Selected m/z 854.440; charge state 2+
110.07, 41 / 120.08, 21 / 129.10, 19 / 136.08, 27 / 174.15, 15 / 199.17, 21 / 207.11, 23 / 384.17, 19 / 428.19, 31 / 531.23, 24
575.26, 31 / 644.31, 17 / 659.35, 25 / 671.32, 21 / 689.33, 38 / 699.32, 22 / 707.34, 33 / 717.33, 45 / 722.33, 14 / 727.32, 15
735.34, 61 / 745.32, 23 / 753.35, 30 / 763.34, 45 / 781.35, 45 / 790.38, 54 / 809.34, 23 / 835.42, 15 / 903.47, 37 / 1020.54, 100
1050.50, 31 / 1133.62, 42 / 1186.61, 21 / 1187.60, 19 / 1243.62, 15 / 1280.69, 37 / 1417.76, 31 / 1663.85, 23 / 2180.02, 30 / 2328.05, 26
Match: [+26.0157]-TYHFLPEFLASTQK
ID confidence: unlikely, 35%
Observed mass: 1706.865 Da
Ions assigned: y9 at 1020.54, y10 at 1133.62, H immonium at 110.07, y11 at 1280.69, b4 at 575.26, b3 at 428.19, y12 at 1417.76, Y immonium at 136.08, F immonium at 120.08, y1-H2O at 129.10

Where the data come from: Enzyme used for proteolysis: trypsin.